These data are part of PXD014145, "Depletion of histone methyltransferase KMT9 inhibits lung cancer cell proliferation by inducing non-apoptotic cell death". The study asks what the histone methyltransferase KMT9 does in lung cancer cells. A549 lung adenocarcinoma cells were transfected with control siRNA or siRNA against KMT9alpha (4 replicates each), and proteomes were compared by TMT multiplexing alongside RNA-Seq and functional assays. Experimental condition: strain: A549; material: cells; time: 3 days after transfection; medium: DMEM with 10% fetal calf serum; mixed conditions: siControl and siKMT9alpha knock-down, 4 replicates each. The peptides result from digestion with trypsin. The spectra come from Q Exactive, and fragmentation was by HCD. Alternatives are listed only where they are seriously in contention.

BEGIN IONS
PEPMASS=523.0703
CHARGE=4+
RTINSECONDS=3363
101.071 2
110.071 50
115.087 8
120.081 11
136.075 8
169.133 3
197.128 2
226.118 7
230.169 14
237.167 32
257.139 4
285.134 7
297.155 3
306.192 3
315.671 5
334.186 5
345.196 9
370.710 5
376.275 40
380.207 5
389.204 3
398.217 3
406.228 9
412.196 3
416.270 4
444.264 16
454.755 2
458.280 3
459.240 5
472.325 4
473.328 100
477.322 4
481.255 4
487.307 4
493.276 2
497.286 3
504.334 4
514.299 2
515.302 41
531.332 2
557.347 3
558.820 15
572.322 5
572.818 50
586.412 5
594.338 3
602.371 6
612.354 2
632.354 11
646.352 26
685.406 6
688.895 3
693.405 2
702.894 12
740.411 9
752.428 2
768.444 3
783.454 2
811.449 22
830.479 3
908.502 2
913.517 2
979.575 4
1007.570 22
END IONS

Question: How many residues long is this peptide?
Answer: 15 residues long.

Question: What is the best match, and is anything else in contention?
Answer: [TMT6plex]-DVAPQAPVHFLVIPK[TMT6plex] 99%

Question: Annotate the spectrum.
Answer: Imm-Q (101.071); Imm-H (110.071); Imm-F (120.081); PV-CO internal (169.133); PV internal (197.128); PQ internal (226.118); intact tag (230.169); y(2)++ (237.167); HF-CO internal (257.139); HF internal (285.134); APQ internal (297.155); PVH internal (334.186); b(1) (345.196); y(1) (376.275); HFL internal (398.217); a(2) (416.270); b(2) (444.264); y(2) (473.328); PVHF internal (481.255); a(3) (487.307); PQAPV internal (493.276); b(3)-H2O (497.286); b(3) (515.302); b(9)++ (572.818); y(3) (586.412); b(4)-H2O (594.338); b(4) (612.354); b(10)++ (646.352); PVHFLV internal (693.405); b(11)++ (702.894); b(5) (740.411); b(12)++ (752.428); a(6) (783.454); b(6) (811.449); b(7) (908.502); a(8) (979.575); b(8) (1007.570)

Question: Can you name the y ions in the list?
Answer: y1, y2 and y3.

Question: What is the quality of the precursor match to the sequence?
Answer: The error is +0.9 ppm, given a calculated m/z of 523.0698.